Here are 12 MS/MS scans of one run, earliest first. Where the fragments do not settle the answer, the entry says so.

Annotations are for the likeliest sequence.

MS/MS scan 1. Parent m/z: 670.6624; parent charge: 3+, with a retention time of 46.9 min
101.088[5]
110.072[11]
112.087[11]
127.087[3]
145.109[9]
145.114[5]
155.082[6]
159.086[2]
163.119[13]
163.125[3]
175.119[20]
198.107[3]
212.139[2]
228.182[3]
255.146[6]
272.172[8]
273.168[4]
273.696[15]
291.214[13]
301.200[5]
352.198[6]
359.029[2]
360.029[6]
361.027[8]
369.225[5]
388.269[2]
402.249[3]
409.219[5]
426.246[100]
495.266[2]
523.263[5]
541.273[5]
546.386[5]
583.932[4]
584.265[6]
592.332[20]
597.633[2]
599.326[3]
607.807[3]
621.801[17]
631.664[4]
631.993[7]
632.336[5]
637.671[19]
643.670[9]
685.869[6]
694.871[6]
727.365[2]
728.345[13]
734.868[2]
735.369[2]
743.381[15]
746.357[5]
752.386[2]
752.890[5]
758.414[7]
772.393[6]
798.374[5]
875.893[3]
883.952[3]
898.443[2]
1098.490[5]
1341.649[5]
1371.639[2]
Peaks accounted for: nothing assigned
Candidate peptides: not identified

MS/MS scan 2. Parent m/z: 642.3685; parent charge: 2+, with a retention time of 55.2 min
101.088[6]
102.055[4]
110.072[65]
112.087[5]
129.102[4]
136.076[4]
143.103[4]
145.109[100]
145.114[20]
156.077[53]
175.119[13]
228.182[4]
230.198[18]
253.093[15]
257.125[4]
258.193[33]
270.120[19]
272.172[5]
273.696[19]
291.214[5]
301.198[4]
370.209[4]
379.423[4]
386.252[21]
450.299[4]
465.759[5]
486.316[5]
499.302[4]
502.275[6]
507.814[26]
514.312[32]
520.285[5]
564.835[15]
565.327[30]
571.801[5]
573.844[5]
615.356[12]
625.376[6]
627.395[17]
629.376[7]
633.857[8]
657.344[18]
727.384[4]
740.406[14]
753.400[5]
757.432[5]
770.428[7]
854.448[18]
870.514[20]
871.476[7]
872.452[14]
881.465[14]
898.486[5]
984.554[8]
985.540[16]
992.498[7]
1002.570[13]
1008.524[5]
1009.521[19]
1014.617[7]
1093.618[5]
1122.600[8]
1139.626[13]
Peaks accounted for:
102.055  imm. E
110.072  imm. H
145.109  whole tag
230.198  a1
258.193  b1
291.214  y1
386.252  b2
486.316  a3
514.312  b3
615.356  y5-H2O
633.857  p-NH3++
753.400  y6-NH3
770.428  y6
881.465  y7-NH3
898.486  y7
1009.521  y8-NH3
Candidate peptides:
#1 (+144.10)-LQQHAAAEK(+144.10), probability 50%
#2 another sequence or form, probability 50%

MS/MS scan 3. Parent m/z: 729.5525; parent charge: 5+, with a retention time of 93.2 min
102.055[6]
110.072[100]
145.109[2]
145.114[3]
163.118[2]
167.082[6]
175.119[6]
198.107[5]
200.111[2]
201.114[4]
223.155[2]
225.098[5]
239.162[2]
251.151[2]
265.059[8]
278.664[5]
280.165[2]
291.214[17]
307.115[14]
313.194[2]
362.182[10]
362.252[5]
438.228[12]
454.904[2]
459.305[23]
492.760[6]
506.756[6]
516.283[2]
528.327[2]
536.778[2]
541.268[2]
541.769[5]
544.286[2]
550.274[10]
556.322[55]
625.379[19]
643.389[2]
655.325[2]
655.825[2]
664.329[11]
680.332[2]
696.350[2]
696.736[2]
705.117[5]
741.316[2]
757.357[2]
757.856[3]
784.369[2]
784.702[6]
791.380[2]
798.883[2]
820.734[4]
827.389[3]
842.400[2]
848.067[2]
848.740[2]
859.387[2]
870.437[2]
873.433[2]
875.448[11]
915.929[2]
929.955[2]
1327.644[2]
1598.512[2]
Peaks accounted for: nothing assigned
Candidate peptides: no peptide assigned

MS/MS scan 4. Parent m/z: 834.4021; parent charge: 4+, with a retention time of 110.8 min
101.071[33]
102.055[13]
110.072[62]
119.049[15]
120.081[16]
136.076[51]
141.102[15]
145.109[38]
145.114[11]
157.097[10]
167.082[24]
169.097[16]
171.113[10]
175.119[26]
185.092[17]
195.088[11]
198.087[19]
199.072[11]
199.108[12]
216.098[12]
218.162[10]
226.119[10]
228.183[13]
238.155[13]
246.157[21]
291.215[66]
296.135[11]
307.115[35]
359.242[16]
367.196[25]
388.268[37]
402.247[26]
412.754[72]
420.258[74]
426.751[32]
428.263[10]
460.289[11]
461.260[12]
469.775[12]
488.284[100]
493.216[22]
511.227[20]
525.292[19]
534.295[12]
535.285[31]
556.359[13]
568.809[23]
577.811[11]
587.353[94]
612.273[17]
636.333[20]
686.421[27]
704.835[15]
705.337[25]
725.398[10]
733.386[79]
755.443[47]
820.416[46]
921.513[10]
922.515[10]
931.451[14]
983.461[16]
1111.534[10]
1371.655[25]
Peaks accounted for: nothing assigned
Candidate peptides: not identified

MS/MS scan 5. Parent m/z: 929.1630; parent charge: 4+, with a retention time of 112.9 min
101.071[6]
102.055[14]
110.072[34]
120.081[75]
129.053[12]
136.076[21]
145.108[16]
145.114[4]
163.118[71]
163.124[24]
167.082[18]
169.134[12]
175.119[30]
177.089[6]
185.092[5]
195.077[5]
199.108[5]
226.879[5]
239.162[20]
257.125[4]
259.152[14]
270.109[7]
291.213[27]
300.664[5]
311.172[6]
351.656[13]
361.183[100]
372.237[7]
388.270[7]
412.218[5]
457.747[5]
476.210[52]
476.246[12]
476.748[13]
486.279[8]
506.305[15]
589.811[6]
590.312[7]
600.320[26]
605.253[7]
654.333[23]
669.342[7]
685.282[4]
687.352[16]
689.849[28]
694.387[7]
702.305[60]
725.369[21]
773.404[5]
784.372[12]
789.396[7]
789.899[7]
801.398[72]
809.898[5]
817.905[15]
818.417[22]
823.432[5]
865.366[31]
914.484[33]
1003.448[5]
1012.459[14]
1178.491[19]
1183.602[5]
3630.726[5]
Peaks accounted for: nothing assigned
Candidate peptides: no peptide assigned

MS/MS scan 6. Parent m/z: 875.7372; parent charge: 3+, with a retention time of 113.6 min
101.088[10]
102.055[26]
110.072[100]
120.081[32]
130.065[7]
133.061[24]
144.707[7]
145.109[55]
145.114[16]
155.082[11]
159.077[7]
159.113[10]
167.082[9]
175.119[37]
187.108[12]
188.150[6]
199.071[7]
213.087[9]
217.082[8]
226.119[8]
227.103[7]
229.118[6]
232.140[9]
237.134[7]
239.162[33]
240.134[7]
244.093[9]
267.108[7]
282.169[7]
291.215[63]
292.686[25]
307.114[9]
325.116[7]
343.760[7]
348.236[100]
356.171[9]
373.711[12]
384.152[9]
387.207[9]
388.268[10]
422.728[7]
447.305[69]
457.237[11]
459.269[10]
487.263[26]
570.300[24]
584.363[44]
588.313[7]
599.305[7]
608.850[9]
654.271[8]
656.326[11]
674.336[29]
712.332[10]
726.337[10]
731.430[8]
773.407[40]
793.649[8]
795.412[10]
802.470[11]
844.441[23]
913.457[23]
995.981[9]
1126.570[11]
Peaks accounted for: nothing assigned
Candidate peptides: unassigned

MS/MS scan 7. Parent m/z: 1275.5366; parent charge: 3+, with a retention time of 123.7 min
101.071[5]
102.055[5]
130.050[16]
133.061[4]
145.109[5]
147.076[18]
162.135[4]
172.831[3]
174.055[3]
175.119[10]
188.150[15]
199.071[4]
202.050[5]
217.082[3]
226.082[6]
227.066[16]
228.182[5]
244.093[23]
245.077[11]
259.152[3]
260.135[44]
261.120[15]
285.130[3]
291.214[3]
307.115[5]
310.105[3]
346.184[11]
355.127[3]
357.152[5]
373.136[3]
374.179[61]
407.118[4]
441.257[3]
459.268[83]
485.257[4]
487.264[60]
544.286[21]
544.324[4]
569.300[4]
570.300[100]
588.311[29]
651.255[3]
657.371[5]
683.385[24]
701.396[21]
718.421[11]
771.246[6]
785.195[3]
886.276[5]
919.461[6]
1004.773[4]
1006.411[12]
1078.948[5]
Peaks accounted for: nothing assigned
Candidate peptides: none found

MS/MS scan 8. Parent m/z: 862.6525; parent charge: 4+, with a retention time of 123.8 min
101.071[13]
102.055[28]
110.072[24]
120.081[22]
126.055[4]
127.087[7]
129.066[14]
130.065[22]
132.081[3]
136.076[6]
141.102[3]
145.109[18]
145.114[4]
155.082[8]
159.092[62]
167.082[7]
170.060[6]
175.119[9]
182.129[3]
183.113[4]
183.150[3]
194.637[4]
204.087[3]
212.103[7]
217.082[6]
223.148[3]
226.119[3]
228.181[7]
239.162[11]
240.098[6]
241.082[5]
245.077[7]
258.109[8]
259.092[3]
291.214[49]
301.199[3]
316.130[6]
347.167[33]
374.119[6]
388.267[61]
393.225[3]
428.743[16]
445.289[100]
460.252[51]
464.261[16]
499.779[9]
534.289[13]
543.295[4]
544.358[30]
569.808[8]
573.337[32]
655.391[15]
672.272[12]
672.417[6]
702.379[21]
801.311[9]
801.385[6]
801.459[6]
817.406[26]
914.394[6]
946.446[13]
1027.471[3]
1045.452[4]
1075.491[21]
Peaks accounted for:
101.071  imm. Q
102.055  imm. E
127.087  int(GP-CO)
145.109  whole tag
155.082  int(GP)
159.092  imm. W
194.637  y2++
217.082  int(SE)
223.148  y3++
240.098  int(EQ-H2O)
241.082  int(EE-H2O)
245.077  int(ED)
258.109  int(EQ)
259.092  int(EE)
291.214  y1
316.130  int(EW)
347.167  b2
374.119  int(EDE)
388.267  y2
445.289  y3
460.252  b3
544.358  y4
573.337  b4
655.391  y5-NH3
672.417  y5
702.379  b5
801.459  y6
817.406  b6
946.446  b7
1075.491  b8
Candidate peptides:
#1 (+144.10)-SDLIEDEELEDT(+79.97)GK(+144.10)GSEDEWEQVGPK(+144.10) selected as M+1, probability 90%
Elemental formula: C135[13C]9H225N33[15N]3O59P
Backbone bonds with an ion: 13 of 25

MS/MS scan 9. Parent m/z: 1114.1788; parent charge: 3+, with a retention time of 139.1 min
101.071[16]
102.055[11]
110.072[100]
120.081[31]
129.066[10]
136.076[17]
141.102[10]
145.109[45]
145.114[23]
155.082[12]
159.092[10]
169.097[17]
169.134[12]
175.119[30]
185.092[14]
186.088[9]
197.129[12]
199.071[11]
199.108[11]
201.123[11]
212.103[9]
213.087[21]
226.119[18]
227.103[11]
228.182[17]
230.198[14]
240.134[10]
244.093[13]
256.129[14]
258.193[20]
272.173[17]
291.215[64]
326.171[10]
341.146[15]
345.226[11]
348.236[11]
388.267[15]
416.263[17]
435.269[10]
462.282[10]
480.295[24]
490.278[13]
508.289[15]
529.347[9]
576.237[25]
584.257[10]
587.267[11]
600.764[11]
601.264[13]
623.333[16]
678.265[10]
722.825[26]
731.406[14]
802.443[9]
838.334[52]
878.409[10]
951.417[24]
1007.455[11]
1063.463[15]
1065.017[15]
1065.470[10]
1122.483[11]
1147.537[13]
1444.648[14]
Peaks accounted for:
101.071  imm. Q
102.055  imm. E
120.081  imm. F
145.109  whole tag
175.119  y1
272.173  y2
341.146  int(NEP)
576.237  b4
722.825  y13++
838.334  b6
878.409  y8
951.417  b7
1007.455  y9
1122.483  y10
1147.537  b9-H2O
1444.648  y13
Candidate peptides:
#1 (+144.10)-DNSDFDLLTVSETANEPPQDEGNSFNSPR selected as M+1, probability 90%
Elemental formula: C137[13C]3H211N38[15N]O56
Backbone bonds with an ion: 9 of 28

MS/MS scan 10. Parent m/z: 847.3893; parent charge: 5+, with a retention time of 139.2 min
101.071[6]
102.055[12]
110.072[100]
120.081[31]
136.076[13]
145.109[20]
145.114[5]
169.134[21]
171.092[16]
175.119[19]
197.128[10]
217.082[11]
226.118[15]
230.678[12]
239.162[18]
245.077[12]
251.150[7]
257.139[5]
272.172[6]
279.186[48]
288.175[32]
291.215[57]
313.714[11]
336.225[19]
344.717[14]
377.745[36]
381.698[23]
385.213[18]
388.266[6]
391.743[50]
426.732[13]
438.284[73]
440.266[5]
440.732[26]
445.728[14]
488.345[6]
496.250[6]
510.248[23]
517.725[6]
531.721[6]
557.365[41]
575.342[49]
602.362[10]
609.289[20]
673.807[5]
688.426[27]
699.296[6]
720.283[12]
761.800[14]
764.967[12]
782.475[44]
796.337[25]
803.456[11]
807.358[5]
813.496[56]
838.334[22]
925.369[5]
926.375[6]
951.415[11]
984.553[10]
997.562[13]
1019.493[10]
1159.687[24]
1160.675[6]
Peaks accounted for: nothing assigned
Candidate peptides: no confident match

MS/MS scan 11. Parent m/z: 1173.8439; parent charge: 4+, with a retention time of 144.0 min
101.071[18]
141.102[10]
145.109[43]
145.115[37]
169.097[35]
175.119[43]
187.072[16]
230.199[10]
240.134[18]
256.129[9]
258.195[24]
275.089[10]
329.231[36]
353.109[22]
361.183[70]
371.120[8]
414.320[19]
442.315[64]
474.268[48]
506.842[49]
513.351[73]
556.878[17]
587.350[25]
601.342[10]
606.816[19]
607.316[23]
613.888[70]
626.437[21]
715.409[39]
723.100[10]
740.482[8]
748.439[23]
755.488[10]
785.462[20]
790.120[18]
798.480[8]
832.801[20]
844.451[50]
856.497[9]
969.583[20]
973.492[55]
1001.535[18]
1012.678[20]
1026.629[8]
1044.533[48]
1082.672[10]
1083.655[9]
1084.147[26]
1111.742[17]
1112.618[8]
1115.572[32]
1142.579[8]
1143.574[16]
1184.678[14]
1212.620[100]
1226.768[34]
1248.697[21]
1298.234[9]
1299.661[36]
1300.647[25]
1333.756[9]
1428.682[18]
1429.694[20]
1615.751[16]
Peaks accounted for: nothing assigned
Candidate peptides: unidentified

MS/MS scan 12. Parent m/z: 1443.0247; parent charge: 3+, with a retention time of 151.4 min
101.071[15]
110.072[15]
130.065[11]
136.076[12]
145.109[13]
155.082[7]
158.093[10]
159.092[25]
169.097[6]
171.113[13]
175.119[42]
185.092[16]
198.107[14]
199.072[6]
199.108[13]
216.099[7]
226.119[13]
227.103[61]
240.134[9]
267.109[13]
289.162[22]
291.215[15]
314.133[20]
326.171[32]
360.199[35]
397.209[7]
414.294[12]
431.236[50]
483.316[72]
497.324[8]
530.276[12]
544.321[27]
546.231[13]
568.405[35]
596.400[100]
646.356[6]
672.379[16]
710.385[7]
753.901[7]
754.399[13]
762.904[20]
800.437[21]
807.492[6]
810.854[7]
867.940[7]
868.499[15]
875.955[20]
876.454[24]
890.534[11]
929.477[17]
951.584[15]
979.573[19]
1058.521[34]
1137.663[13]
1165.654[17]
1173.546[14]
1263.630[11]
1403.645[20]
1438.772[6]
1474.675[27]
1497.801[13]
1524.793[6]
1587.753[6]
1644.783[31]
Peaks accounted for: nothing assigned
Candidate peptides: no reliable match

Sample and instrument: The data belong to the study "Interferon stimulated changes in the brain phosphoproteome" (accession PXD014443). This sample is of Mus musculus origin. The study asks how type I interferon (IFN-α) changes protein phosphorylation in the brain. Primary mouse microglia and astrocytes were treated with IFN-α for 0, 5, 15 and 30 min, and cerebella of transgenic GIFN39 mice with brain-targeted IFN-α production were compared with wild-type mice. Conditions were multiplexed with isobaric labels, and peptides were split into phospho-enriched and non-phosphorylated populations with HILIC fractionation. Recorded for this sample: material: primary astrocytes; extract: singly phosphorylated peptides; fraction: 2. Digestion of the proteins employed trypsin. Instrument used: Q Exactive.